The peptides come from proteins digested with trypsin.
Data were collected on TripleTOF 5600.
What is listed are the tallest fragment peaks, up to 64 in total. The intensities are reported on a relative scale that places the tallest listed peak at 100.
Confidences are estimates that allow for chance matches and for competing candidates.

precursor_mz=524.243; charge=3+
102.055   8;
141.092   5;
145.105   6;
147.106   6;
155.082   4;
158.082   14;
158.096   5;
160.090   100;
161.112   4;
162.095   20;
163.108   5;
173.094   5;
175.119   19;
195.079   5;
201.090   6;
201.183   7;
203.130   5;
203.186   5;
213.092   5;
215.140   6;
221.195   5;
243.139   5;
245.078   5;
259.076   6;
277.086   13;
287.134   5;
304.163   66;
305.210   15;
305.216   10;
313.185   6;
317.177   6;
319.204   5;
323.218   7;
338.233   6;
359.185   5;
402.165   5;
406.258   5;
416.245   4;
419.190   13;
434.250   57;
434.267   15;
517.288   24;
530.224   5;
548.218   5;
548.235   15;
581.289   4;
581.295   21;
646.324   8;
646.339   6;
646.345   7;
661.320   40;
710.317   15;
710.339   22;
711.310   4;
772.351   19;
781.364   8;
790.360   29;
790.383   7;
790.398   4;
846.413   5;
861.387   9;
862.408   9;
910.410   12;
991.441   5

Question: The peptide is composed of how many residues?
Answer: 10 residues long.

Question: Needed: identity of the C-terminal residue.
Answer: R (arginine).

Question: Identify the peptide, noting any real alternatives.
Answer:
- [iTRAQ8plex]-EM[Oxidation]EAELEDER (prob. 0.99)

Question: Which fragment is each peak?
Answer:
Imm-E: 102.055
y1-NH3: 158.096
y1: 175.119
y3-H2O^2: 201.090
internal-ED: 245.078
internal-M[Oxidation]E-H2O: 259.076
internal-M[Oxidation]E: 277.086
y2-NH3: 287.134
y2: 304.163
y3-NH3: 402.165
a1: 406.258
y3: 419.190
b1: 434.250
y4-H2O: 530.224
y4: 548.235
b2: 581.289
b3-CH4SO: 646.339
y5: 661.320
b3: 710.339
y6-H2O: 772.351
b4: 781.364
y6: 790.360
b5-CH4SO: 846.413
y7: 861.387
b5: 910.410

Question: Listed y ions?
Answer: y1, y2, y3, y4, y5, y6 and y7.

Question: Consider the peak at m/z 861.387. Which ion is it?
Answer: m/z 861.387 is assigned as y7, that is, the last 7 residues (AELEDER), charge 1+.